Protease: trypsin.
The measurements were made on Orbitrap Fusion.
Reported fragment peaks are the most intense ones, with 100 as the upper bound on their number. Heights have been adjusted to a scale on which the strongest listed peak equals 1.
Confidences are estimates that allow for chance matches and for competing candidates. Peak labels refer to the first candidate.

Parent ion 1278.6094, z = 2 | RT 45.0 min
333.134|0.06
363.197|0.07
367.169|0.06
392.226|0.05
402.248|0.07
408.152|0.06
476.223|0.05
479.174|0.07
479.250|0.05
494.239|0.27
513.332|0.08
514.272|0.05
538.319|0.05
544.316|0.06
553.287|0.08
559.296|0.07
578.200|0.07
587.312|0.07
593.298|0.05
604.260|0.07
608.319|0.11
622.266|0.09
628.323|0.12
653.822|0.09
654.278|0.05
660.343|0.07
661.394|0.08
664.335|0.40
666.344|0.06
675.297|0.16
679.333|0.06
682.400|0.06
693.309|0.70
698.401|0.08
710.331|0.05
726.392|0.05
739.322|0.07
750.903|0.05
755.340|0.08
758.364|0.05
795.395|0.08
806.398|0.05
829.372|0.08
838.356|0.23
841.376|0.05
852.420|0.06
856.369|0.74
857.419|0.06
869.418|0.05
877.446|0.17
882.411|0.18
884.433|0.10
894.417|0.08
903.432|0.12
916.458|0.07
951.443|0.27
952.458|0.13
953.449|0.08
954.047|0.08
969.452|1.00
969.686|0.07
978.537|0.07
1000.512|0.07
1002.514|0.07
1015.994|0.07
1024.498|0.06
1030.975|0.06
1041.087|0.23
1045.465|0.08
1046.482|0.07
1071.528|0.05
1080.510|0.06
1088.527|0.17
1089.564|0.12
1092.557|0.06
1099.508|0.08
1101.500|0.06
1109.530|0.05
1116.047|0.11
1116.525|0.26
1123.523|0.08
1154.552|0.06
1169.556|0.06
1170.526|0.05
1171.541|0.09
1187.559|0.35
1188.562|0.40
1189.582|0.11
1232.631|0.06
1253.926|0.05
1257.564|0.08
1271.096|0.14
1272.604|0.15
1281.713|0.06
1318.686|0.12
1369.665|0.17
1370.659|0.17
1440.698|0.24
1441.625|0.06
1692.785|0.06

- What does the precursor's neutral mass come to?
  The value is 2555.204 Da, the product of (m/z − 1.00728) and 2.

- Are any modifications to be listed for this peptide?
  Yes, specifically oxidation on M16.

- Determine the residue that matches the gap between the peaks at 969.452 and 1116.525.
  Observed difference: 147.073. Matching residue: phenylalanine (F). Residue mass: 147.068.

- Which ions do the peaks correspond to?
  y3 +TSR 363.197, y4 +M 494.239, y6 +GL 664.335, y8 +AM[Oxidation] 882.411, y9 +Y 1045.465, y11 +NL 1272.604, y12 +P 1369.665, y13 +A 1440.698, y20²⁺ 1171.541, b5 622.266, b6 +A 693.309, b7 +Y 856.369, b8 +I 969.452, b9 +F 1116.525, b10 +A 1187.559, y4-H2O 476.223, b5-H2O 604.260, b6-H2O 675.297, b7-H2O 838.356, b8-H2O 951.443, b10-H2O 1169.556, a9 1088.527, int. YEDA 479.174, b10 iso1 1188.562, y12 iso1 1370.659

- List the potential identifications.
  - TIYEDAYIFAPNLYAM[Oxidation]GLMTSR	99%

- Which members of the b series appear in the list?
  b5, b6, b7, b8, b9 and b10.

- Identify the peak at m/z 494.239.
  The peak at m/z 494.239 belongs to y4, i.e. the last 4 residues (MTSR), charge 1+.